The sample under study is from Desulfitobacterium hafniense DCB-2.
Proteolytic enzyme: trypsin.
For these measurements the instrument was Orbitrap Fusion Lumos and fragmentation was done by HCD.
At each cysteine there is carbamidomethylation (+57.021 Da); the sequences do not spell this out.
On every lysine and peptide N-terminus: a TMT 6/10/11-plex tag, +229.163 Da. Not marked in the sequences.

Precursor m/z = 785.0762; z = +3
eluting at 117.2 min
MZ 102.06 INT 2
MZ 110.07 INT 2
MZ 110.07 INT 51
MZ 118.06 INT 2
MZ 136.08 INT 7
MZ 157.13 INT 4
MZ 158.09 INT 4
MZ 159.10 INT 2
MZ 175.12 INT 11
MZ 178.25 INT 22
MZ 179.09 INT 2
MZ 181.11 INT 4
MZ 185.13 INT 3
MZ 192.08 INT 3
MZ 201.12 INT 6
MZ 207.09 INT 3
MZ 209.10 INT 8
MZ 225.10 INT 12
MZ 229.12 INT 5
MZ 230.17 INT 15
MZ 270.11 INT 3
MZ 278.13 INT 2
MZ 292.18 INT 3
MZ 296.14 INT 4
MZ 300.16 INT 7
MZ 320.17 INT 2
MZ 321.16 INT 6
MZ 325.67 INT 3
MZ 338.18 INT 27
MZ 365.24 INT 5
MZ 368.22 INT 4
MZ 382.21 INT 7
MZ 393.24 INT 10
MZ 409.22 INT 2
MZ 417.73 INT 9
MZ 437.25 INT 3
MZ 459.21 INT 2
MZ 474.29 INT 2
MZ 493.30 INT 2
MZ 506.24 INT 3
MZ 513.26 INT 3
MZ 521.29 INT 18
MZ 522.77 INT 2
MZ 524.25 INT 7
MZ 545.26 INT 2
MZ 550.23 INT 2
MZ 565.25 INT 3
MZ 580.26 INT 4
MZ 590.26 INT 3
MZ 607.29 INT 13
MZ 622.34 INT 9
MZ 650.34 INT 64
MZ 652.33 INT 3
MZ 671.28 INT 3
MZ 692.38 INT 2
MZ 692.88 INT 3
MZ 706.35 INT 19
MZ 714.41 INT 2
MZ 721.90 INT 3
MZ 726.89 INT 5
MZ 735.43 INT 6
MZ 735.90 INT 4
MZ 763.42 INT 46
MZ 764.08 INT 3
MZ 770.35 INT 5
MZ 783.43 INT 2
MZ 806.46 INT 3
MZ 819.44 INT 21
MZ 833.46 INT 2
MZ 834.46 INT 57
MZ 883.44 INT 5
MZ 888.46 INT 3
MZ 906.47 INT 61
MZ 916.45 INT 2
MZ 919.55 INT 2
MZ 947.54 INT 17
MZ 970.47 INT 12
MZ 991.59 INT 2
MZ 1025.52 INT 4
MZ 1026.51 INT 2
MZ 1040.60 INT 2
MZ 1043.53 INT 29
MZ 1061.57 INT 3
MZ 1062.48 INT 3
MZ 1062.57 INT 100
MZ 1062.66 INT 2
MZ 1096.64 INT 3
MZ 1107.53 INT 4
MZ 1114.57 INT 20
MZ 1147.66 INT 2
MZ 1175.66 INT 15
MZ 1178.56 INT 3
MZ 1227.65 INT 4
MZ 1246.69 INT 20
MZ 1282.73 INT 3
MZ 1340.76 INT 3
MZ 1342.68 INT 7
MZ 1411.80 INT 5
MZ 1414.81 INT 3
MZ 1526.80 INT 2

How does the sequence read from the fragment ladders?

From precursor m/z 785.0762 and charge 3+, the neutral mass comes to 2352.207 Da.

The y ladder begins at 19.018 (water plus a proton) and is read from the C-terminus:
y1 175.12: +156.10 = R
y2 338.18: +163.06 = Y
y 524.25: +186.07 = a mass that would fit W, or A + D, or E + G
y 671.28: +147.03 = M(+15.99)
y 770.35: +99.07 = V
y 883.44: +113.09 = L/I
y 970.47: +87.03 = S
y 1107.53: +137.06 = H
y 1178.56: +71.03 = A
From: last y ion; to: whole peptide (MH+); difference: 1174.65 = a gap, left open

b ions, from the N-terminus, starting at a proton (1.007):
b1 393.24: +392.23 = Y with the terminal +229.16
b2 521.29: +128.05 = Q
b3 650.34: +129.05 = E
b4 763.42: +113.08 = L/I
b5 834.46: +71.04 = A
b6 947.54: +113.08 = L/I
b7 1062.57: +115.03 = D
b8 1175.66: +113.09 = L/I
b9 1246.69: +71.03 = A

These steps get as far as YQELALDLAHSLVM[+15.9949](186.07 Da)YR, leaving the gaps open. Each L may be isoleucine.

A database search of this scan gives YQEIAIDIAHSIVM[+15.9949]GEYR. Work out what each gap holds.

The gap of 186.07 is GE, calculated 186.064.
The peptide's calculated mass is 2352.199 Da.

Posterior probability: 99%
Assignments: b7 at 1062.57, b3 at 650.34, y8-CH4SO at 906.47, b5 at 834.46, immonium H at 110.07, b4 at 763.42, y9-CH4SO at 1043.53, y2 at 338.18, y7-CH4SO at 819.44, b9 at 1246.69, y10-CH4SO at 1114.57, y6-CH4SO at 706.35, b2 at 521.29, b6 at 947.54, whole tag at 230.17, b8 at 1175.66, y5-CH4SO at 607.29, y8 at 970.47, int. HS at 225.10, y1 at 175.12, b1 at 393.24, a3 at 622.34, int. AH at 209.10, y4 at 524.25, int. AID at 300.16, y12-CH4SO at 1342.68, immonium Y at 136.08, int. SI at 201.12, a4 at 735.43, y2-NH3 at 321.16, y7 at 883.44, y6 at 770.35, a1 at 365.24, int. ID at 229.12, b11-H2O++ at 726.89, int. AH-CO at 181.11, y9 at 1107.53, y1-NH3 at 158.09, int. IA-CO at 157.13, y11-CH4SO at 1227.65, b11++ at 735.90, int. AHS at 296.14, int. HSIV at 437.25, int. HS-H2O at 207.09, y4-H2O at 506.24, int. IA at 185.13, b10++ iso1 at 692.88, y10 at 1178.56, a5 at 806.46, y5 at 671.28, int. AHS-H2O at 278.13, y2-H2O at 320.17, immonium E at 102.06, int. IAHS at 409.22, y14-CH4SO at 1526.80, b12-H2O++ at 783.43, y9-H2O++ at 545.26, a8 at 1147.66, a2 at 493.30, b13-NH3++ at 833.46, b10++ at 692.38, a6 at 919.55